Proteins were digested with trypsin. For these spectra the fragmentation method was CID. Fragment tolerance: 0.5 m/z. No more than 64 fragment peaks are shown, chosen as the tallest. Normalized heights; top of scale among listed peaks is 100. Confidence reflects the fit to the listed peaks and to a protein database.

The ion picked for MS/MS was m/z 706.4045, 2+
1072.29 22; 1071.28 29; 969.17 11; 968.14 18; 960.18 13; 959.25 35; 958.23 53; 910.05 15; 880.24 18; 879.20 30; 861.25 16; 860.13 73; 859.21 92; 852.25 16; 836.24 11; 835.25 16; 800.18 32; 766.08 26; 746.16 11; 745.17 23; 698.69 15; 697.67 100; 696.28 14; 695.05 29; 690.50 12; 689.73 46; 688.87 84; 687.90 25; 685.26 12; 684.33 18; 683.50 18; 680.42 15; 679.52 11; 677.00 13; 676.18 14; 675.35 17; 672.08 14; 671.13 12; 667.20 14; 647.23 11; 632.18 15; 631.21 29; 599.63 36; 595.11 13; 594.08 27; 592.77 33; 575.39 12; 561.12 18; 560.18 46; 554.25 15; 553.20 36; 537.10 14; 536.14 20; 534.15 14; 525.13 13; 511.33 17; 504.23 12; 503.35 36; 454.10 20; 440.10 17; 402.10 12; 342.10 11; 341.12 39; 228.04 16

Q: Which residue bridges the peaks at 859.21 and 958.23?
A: Observed difference: 99.02. Matching residue: valine (V). Residue mass: 99.07.

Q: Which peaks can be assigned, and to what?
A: y3 +NIR (402.10); y4 +T (503.35); y5 +G (560.18); y6 +A (631.21); y7 +N (745.17); y8 +N (859.21); y9 +V (958.23); y10 +L (1071.28); y11++ +I (592.77); b2 +LN (228.04); b3 +I (341.12); b4 +L (454.10); b5 +V (553.20); b6 +N (667.20); b8 +NA (852.25); b8-NH3 (835.25); a5 (525.13); b5-NH3 or y10++ (536.14); precursor-H2O++ (697.67); y4 isotope (504.23); b5 isotope (554.25); y5 isotope (561.12); y6 isotope (632.18); y7 isotope (746.16); y9 isotope (959.25); y10 isotope (1072.29)

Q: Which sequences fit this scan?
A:
1) LNILVNNAGTNIR, 99%